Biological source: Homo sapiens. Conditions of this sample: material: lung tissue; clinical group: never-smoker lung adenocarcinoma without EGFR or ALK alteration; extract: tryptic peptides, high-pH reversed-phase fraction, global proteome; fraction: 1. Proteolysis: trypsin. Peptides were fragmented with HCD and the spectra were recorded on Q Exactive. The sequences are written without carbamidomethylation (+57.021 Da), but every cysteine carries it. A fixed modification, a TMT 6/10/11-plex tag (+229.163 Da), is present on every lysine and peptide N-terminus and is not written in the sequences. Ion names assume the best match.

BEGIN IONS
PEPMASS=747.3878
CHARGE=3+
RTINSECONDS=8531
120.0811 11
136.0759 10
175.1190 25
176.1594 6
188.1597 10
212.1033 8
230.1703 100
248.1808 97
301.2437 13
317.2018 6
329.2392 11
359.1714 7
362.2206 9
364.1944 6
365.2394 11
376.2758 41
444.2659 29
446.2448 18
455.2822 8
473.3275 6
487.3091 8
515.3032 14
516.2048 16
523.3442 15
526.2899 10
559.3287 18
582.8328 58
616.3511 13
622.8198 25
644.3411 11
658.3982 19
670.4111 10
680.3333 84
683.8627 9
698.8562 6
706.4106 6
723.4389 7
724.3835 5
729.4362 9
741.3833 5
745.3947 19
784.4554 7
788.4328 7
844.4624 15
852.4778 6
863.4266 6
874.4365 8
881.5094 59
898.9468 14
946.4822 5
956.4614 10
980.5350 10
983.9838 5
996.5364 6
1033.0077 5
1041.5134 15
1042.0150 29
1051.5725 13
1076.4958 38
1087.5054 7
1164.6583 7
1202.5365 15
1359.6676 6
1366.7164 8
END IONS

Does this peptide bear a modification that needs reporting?
No.

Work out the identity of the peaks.
y1 +K = 376.2758, y2 +F = 523.3442, y3 +F = 670.4111, y4 +N = 784.4554, y5 +P = 881.5094, y6 +D = 996.5364, y9++ +RED = 698.8562, b1 +S = 317.2018, b2 +E = 446.2448, b3 +L = 559.3287, b4 +V = 658.3982, b5 +A = 729.4362, b6 +D = 844.4624, b9++ +RED = 622.8198, b10 +D = 1359.6676, b10++ = 680.3333, prec-H2O+++ = 741.3833, PNF internal = 359.1714, DRED internal = 516.2048, F immonium = 120.0811, whole tag = 230.1703

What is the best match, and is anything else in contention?
#1 SELVADREDDPNFFK (confidence 0.99)

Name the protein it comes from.
Glutamate dehydrogenase 2, mitochondrial (GLUD2, P49448), residues 54 to 68.

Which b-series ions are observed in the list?
b1, b2, b3, b4, b5, b6, b9 and b10.

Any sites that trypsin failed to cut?
Missed after R7; count 1.

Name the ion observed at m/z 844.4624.
m/z 844.4624, ion b6, the first 6 residues (SELVAD), charge 1+.